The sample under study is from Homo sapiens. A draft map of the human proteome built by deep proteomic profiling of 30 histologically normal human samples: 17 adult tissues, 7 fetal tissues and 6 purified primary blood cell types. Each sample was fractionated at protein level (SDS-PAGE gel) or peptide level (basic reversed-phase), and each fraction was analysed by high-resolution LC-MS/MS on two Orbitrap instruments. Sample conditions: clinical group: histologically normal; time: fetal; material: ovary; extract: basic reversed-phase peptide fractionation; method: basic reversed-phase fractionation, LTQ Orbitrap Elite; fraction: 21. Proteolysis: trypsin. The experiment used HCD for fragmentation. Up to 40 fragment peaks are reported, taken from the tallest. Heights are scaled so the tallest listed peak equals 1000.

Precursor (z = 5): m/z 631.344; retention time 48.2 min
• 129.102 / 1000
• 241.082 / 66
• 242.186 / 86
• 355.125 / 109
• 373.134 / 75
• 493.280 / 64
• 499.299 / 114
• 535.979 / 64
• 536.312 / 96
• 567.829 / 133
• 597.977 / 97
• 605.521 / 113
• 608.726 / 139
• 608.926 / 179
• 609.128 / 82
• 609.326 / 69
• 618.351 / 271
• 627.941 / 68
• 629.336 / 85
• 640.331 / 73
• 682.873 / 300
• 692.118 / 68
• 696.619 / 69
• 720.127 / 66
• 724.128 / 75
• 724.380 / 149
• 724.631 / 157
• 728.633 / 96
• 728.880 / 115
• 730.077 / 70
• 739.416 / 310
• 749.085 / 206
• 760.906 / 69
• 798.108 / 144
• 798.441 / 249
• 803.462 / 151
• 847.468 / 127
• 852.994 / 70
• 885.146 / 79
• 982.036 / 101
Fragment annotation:
739.416 → y_14 2+
682.873 → y_13 2+
618.351 → y_12 2+
798.441 → y_22 3+ iso1
749.085 → y_21 3+
608.926 → y_27 5+ iso1
803.462 → y_15 2+
798.108 → y_22 3+
608.726 → y_27 5+
567.829 → y_11 2+
499.299 → y_10 2+
355.125 → int(EEN-H2O)
982.036 → y_18 2+
536.312 → y_15 3+ iso1
242.186 → b_2
629.336 → y_7
609.128 → y_27 5+ iso2
885.146 → y_24 3+
373.134 → int(EEN)
730.077 → y_20 3+
852.994 → y_16 2+
609.326 → y_27 5+ iso3
627.941 → p-NH3 5+
493.280 → y_14 3+
535.979 → y_15 3+
First choice: LKEENFFGPKEEVKLETHIRVPASAAGR
Probability correct: 0.99
Mods: none
Formula: C141H226N40O42
Explained intensity: 59%
Backbone bonds with an ion: 15 of 27
Organism: Homo sapiens
Neutral mass: 3151.684 Da